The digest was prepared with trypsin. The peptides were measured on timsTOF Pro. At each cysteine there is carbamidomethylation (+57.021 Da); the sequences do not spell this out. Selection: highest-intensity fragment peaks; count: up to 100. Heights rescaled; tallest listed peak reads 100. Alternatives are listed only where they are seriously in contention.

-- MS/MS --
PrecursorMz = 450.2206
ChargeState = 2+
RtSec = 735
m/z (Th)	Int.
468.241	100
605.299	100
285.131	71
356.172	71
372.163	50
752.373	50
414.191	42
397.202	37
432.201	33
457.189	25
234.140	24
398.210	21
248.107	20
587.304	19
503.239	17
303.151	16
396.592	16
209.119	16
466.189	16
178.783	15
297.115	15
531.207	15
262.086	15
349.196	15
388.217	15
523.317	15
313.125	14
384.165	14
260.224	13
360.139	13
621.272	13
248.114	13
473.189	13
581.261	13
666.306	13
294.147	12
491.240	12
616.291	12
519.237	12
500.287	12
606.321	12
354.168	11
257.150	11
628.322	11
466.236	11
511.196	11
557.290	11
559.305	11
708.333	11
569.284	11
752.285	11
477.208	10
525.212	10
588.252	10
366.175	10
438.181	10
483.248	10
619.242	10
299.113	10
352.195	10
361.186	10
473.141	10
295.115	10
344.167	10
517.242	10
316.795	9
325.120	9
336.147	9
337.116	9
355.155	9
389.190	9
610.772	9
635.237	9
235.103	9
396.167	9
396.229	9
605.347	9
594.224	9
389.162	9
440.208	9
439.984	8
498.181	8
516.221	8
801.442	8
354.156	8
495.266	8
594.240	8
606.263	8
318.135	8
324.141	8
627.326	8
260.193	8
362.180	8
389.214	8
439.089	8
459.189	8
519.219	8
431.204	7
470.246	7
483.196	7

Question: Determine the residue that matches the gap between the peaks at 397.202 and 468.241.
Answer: The match is alanine (A): gap 71.039, residue mass 71.037.

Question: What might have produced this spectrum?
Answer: FFHAYSK (prob. 95%)

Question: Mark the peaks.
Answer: 468.241 [y(4)], 605.299 [y(5)], 372.163 [int HAY], 752.373 [y(6)], 414.191 [b(3)-H2O], 397.202 [y(3)], 432.201 [b(3)], 234.140 [y(2)], 587.304 [y(5)-H2O], 503.239 [b(4)], 303.151 [y(5)^2], 666.306 [b(5)], 294.147 [y(5)-H2O^2]

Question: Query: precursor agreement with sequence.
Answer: The computed m/z is 450.2241; the error is therefore -7.9 ppm.